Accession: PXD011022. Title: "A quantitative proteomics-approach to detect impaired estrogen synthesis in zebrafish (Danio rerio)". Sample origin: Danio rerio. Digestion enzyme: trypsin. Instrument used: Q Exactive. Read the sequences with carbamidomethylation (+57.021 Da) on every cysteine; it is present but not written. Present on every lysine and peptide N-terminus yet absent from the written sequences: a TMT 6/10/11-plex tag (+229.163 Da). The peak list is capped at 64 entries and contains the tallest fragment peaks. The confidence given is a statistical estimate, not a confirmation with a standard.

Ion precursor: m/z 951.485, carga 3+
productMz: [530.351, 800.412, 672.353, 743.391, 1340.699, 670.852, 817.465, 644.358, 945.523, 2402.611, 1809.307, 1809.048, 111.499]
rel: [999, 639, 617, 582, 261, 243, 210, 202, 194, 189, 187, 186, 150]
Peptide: GEQGAAGPP(ox)GFQGLP(ox)GPQGATGEPGK [35%]
Neutral mass: 2851.433 Da
Identified fragments: 530.351 (y3); 644.358 (a5); 670.852 (y12(2+)); 672.353 (b5); 743.391 (b6); 800.412 (b7); 817.465 (y6); 945.523 (y8); 1340.699 (y12)